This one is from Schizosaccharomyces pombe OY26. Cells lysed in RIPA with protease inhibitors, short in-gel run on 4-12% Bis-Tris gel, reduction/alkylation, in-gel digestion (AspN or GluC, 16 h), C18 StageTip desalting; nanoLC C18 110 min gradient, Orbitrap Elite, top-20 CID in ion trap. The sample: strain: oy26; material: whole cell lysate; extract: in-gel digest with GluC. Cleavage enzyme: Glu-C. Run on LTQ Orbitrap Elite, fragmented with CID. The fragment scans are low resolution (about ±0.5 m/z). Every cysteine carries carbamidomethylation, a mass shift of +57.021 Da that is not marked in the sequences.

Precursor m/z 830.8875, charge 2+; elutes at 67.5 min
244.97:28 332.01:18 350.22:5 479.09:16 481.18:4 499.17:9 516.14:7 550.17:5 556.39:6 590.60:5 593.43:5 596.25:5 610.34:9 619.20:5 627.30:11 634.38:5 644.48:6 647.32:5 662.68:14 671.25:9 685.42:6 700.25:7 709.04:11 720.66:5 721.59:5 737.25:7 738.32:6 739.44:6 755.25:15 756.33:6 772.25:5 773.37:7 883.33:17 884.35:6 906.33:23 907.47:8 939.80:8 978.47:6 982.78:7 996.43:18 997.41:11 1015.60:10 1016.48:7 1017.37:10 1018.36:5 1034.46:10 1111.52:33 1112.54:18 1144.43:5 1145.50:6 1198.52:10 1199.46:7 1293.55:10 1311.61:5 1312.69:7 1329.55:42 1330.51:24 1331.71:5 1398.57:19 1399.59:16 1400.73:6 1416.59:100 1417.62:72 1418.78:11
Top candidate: (-17.03)-QKQMQQKLDSMSPE, secure, 99%
Formula: C68H113N19O25S2; Calculated monoisotopic mass: 1659.7596 Da; Precursor error: +0.5 ppm; Intensity explained: 72%; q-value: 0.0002; From protein: Uncharacterized protein C12G12.07c (SPAC12G12.07c, Q09871); Residues: 310-323; Observed mass: 1659.760 Da; Order taken from the database: Q1-Q3, P13-E14
Fragment matches: 1416.59 = b12 | 1417.62 = b12 iso1 | 1329.55 = b11 | 1111.52 = b9 | 244.97 = y2 | 1330.51 = b11 iso1 | 906.33 = y8 | 1398.57 = b12-H2O | 996.43 = b8 | 332.01 = y3 | 1112.54 = b9 iso1 | 883.33 = b7 | 755.25 = b6 | 709.04 = b12²⁺ | 997.41 = b8 iso1 | 627.30 = b5 | 1017.37 = y9-NH3 | 1293.55 = y11 | 1198.52 = b10 | 1034.46 = y9 | 499.17 = b4 | 907.47 = y8 iso1 | 737.25 = b6-H2O | 1199.46 = b10 iso1 | 756.33 = b6 iso1 | 1145.50 = y10-NH3 | 884.35 = b7 iso1 | 978.47 = b8-H2O | 1018.36 = y9-NH3 iso1 | 350.22 = b3-H2O | 1144.43 = y10-H2O | 550.17 = y5 | 1311.61 = b11-H2O | 481.18 = b4-H2O